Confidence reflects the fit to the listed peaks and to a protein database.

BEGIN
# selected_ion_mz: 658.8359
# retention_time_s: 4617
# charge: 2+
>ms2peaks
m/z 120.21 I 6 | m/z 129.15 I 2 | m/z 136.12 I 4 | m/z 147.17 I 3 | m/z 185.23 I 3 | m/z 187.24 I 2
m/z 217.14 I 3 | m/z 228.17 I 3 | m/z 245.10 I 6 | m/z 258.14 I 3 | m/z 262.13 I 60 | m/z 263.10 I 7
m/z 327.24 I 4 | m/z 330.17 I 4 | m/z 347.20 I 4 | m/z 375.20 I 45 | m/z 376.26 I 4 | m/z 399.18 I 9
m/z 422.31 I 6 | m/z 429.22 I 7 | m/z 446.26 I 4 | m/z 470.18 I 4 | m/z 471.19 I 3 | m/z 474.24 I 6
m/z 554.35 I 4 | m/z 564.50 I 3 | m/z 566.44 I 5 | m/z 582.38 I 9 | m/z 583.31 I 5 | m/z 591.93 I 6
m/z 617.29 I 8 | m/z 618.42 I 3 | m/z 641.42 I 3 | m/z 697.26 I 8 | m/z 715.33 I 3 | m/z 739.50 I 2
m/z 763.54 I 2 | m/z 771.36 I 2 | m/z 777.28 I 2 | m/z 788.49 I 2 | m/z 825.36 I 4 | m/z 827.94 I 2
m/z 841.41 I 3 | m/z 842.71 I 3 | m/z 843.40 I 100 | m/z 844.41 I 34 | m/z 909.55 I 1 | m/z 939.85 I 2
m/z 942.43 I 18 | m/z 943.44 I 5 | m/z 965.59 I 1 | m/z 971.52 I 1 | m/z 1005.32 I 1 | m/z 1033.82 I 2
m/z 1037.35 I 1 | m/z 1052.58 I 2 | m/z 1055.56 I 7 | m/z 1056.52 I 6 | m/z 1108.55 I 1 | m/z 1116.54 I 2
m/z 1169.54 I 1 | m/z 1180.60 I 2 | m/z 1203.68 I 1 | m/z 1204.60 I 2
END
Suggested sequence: FNLVPEFAHDK
Estimated probability: 0.98
Mods: none | Molecular formula: C62H89N15O17 | Monoisotopic mass: 1315.6561 Da | Precursor error: +0.9 ppm | Bonds covered: 6 of 10 | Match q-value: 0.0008 | Observed mass: 1315.657 Da | Cleavage: one end was not made by the enzyme | Order taken from the database: F1-L3, P5-E6, H9-D10
Peak annotations: 147.17 (y1) | 399.18 (y3) | 470.18 (y4) | 617.29 (y5) | 843.40 (y7) | 422.31 (y7++) | 942.43 (y8) | 375.20 (b3) | 474.24 (b4) | 129.15 (y1-H2O) | 825.36 (y7-H2O) | 554.35 (b5-NH3) | 347.20 (a3) | 446.26 (a4) | 262.13 (y2 or b2) | 376.26 (b3 iso1) | 618.42 (y5 iso1) | 844.41 (y7 iso1) | 943.44 (y8 iso1)

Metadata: The sample was prepared from Danio rerio. Enzyme used for proteolysis: trypsin. Fragmentation was carried out by HCD, with LTQ Orbitrap as the instrument. Fragment masses are of low resolution, good to about 0.5 m/z.